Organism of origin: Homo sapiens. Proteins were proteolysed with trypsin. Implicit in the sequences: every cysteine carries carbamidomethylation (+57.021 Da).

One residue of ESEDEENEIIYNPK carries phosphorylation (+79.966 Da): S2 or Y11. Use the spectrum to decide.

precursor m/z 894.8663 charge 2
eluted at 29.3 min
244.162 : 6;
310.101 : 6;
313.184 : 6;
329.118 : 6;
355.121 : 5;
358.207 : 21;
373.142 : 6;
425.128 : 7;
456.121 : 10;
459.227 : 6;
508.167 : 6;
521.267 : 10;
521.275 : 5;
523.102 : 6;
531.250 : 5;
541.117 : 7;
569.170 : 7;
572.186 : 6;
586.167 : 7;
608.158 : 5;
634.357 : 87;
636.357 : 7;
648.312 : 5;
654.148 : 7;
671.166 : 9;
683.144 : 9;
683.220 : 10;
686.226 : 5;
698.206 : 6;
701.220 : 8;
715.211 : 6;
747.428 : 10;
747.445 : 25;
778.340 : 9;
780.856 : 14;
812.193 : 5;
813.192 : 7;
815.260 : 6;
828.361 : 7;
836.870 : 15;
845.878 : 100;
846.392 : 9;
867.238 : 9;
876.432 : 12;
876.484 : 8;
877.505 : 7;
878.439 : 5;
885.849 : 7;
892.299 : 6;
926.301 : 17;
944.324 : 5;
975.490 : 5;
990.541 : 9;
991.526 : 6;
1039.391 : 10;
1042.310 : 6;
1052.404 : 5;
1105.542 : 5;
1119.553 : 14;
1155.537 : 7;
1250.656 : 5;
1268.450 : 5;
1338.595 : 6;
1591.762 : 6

The evidence from y5 at 634.357, y6 at 747.445 and y9 at 1119.553 fits S2 and not Y11. The residue carrying it is S2: ES(ph)EDEENEIIYNPK.

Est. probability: 99%
Fragment annotation: 244.162 = y2, 358.207 = y3, 521.275 = y4, 634.357 = y5, 747.445 = y6, 876.484 = y7, 990.541 = y8, 1119.553 = y9, 541.117 = b4, 1268.450 = b10, 523.102 = b4-H2O, 572.186 = b5-H3PO4, 701.220 = b6-H3PO4, 815.260 = b7-H3PO4, 944.324 = b8-H3PO4, 845.878 = p-H3PO4²⁺, 885.849 = p-H2O²⁺